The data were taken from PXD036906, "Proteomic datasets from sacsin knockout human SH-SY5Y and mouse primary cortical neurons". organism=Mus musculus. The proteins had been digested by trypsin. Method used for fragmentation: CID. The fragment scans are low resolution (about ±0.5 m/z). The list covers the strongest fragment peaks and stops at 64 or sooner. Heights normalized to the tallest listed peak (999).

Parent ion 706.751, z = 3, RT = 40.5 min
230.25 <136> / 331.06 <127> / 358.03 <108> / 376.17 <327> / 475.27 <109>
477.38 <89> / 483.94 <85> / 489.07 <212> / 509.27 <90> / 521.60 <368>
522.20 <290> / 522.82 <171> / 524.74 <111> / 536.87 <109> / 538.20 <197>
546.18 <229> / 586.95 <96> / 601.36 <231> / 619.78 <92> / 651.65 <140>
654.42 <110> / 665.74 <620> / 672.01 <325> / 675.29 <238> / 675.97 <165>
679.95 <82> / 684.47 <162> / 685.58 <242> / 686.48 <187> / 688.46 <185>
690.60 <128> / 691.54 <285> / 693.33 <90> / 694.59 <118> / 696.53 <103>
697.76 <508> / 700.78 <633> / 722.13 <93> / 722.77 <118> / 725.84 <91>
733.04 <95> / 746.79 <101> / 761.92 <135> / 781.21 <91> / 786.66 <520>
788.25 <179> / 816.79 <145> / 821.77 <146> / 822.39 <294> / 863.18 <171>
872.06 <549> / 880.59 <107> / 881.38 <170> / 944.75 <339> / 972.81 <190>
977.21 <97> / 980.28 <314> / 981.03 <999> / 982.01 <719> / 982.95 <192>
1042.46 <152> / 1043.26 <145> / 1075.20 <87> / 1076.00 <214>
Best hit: (+229.16)-QQAASK(+229.16)EELEAVK(+229.16)
Confidence: 0.99
Alternative assignments: none found
Calculated mass: 2117.2301 Da; Matched intensity: 35%; Backbone bonds with an ion: 10 of 12; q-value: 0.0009
Interpreted peaks:
- 358.03: b1
- 376.17: y1
- 475.27: y2
- 521.60: y10 3+
- 536.87: b6 2+
- 546.18: y3
- 601.36: b7 2+
- 665.74: b8 2+
- 675.29: y4
- 700.78: precursor-H2O 3+
- 786.66: b10 2+
- 788.25: y5
- 816.79: y11 2+
- 822.39: b11 2+
- 872.06: b12 2+
- 881.38: y12 2+